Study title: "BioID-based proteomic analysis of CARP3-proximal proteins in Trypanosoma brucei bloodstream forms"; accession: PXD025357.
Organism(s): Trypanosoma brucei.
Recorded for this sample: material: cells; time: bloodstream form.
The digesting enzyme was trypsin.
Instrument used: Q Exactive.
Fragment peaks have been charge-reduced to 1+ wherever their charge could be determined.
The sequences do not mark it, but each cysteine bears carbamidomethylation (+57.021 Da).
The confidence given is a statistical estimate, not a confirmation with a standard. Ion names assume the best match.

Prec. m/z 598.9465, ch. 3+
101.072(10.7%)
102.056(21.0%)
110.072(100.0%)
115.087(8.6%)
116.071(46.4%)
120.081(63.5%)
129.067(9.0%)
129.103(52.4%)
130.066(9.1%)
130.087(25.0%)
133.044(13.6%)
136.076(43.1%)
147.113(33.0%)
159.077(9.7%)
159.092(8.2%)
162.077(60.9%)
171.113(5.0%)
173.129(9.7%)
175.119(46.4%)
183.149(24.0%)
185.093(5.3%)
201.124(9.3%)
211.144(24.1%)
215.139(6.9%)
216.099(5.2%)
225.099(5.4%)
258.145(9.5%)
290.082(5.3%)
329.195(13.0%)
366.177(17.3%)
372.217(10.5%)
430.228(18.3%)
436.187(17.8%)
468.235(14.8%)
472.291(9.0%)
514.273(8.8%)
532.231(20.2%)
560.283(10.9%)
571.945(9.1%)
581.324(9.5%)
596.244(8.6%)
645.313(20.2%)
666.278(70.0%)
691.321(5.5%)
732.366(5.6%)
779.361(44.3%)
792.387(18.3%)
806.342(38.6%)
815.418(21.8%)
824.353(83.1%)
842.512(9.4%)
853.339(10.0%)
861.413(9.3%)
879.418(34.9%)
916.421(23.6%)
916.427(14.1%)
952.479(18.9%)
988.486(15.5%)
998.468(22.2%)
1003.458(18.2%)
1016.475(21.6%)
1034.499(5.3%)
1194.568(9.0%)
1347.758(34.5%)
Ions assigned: 147.113 y1 | 436.187 y3 | 666.278 y5 | 779.361 y6 | 916.421 y7 | 1003.458 y8 | 532.231 b4 | 645.313 b5 | 792.387 b6 | 879.418 b7 | 1016.475 b8 | 129.103 y1-H2O | 130.087 y1-NH3 | 258.145 y2-H2O | 130.066 y2-NH3++ | 468.235 b4-CH4SO | 815.418 b7-CH4SO | 861.413 b7-H2O | 952.479 b8-CH4SO | 998.468 b8-H2O | 988.486 a8 | 215.139 internal IT | 225.099 internal SH | 290.082 internal EC | 102.056 imm(E) | 110.072 imm(H) | 120.081 imm(F) | 133.044 imm(C(cam))
Matches:
1. RNM(ox)NLFSHITECEK 99%
Modifications: oxidation on M3
Chemical formula: C74H119N23O25S2
Error: -0.7 ppm
Share of listed intensity explained: 53%
Source protein: Glycerol kinase, glycosomal (GK, Q9NJP9)
Residues: 329-342
Neutral mass: 1793.818 Da
Residues whose order the peaks leave open: R1-N4, T10-E11, C12-E13